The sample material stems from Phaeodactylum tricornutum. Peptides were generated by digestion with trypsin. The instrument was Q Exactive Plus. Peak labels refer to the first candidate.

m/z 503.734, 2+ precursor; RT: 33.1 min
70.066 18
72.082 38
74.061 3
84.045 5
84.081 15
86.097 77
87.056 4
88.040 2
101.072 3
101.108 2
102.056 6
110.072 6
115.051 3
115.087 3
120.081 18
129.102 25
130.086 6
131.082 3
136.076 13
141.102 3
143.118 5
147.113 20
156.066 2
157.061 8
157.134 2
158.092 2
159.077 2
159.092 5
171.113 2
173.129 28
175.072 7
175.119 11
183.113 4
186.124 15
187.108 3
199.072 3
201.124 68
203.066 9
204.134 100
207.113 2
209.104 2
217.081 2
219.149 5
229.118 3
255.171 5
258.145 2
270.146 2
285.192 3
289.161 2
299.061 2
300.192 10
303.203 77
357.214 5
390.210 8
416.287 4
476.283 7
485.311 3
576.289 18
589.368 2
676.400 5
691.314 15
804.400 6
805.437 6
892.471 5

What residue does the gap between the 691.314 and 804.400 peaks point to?
Difference 113.086, in line with leucine or isoleucine (L/I) (residue mass 113.084).

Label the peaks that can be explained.
- 74.06: Imm-T
- 86.10: Imm-L/I
- 87.06: Imm-N
- 88.04: Imm-D
- 158.09: y_1-NH3
- 159.09: Imm-W
- 175.07: a_2
- 175.12: y_1
- 203.07: b_2
- 289.16: y_2
- 390.21: y_3
- 576.29: y_4
- 691.31: y_5
- 804.40: y_6

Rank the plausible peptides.
- SDLDWTNR (prob. 0.99)
Likely co-fragmented peptide: LSESISLTR (2+), giving b_2 201.12, y_4 476.28, y_5 589.37, y_6 676.40, y_7 805.44, y_8 892.47